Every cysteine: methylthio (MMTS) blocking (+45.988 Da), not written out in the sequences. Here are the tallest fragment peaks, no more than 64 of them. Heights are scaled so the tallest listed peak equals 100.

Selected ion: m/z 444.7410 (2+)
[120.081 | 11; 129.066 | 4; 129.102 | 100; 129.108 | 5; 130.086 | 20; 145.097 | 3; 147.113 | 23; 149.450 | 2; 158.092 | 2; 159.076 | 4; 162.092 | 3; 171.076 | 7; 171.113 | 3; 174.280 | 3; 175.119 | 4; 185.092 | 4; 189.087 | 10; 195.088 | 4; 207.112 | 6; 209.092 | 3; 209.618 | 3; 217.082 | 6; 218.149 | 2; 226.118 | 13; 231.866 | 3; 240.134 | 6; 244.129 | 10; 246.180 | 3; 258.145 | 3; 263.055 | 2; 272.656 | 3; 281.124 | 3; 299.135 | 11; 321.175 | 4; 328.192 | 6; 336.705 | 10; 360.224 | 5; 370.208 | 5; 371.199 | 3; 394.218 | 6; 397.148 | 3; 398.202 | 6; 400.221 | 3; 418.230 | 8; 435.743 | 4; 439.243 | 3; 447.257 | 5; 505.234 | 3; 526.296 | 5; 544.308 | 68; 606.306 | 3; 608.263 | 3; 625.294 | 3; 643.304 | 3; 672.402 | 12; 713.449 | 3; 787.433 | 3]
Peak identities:
mz,ion
147.113,y1 +K
246.180,y2 +V
360.224,y3 +N
447.257,y4 +S
544.308,y5 +P
272.656,y5^2
672.402,y6 +K
336.705,y6^2
787.433,y7 +D
394.218,y7^2
217.082,b2 +TD
643.304,b6
129.102,y1-18
130.086,y1-17
526.296,y5-18
328.192,y6-17^2
625.294,b6-18
189.087,a2
185.092,internal PS
244.129,internal DK
281.124,internal PSN-18
299.135,internal PSN
398.202,internal PSNV
Suggested sequence: TDKPSNVK (0.99)
Mods: none
Formula: C37H65N11O14
Matched intensity: 70%
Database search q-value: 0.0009
Protein match: Uncharacterized protein (AXG93_399s1250, A0A176WL04)
Location: 1294-1301
Protein's organism: Marchantia polymorpha
Precursor neutral mass: 887.467 Da
Residues the ladder does not order: none

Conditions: The material is from Marchantia polymorpha. Proteins were subjected to digestion with trypsin. The fragmentation method was HCD, and the measurements were made on Orbitrap Exploris 480.